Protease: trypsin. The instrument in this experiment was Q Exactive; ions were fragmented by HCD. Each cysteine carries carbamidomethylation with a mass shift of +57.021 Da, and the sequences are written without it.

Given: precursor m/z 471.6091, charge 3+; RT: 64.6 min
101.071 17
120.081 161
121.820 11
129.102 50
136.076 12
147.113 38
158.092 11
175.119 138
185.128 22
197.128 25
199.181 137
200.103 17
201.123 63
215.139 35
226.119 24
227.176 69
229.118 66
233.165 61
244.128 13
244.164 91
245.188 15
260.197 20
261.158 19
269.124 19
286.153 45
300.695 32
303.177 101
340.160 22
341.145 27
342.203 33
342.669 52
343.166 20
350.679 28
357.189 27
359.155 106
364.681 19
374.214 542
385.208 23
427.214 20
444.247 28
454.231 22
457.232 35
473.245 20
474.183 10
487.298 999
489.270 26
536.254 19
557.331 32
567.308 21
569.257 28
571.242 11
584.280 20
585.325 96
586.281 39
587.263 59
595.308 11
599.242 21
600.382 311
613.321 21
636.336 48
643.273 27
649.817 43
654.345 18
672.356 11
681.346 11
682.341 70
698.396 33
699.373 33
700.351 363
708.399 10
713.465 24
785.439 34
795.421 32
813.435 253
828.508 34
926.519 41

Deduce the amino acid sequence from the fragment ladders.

Charge 3+ and m/z 471.6091 put the neutral mass of the precursor at 1411.805 Da.

y series, reading in from the C-terminus, initial value water plus a proton (19.018):
y1 175.119: +156.101 = R
y2 303.177: +128.058 = Q
y3 374.214: +71.037 = A
y4 487.298: +113.084 = L/I
y5 600.382: +113.084 = L/I
y6 713.465: +113.083 = L/I
Taking the last y ion from MH+ leaves 699.35 = a gap that this step does not resolve

b series from the N-terminal end, starting value H+ (1.007):
b2 244.128: +243.121 = possibly D + K, or G + W, or R + S (order not shown)
b3 359.155: +115.027 = D
b5 585.325: +226.170 = a mass that would fit L/I + L/I
b6 700.351: +115.026 = D
b7 813.435: +113.084 = L/I
b8 926.519: +113.084 = L/I

That gives [243.121]D[226.170]DLLLAQR; these steps do not settle the rest. Read L as L or I.

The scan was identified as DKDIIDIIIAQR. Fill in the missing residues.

DK accounts for the 243.121 gap (calc. 243.122).
II accounts for the 226.170 gap (calc. 226.168).
Total: 1411.803 Da calculated, 1411.805 Da from the precursor.

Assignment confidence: very strong
Interpreted peaks: 101.071 = Imm-Q, 158.092 = y_1-NH3, 175.119 = y_1, 185.128 = IA internal, 199.181 = II-CO internal, 200.103 = AQ internal, 201.123 = DI-CO internal, 226.119 = b_2-H2O, 227.176 = II internal, 229.118 = DI internal, 244.128 = b_2, 286.153 = y_2-NH3, 300.695 = y_5 2+, 303.177 = y_2, 341.145 = b_3-H2O, 342.203 = DII internal, 350.679 = b_6 2+, 357.189 = y_3-NH3, 359.155 = b_3, 374.214 = y_3, 454.231 = b_4-H2O, 457.232 = DIID internal, 487.298 = y_4, 557.331 = a_5, 567.308 = b_5-H2O, 585.325 = b_5, 600.382 = y_5, 672.356 = a_6, 682.341 = b_6-H2O, 700.351 = b_6, 713.465 = y_6, 785.439 = a_7, 795.421 = b_7-H2O, 813.435 = b_7, 926.519 = b_8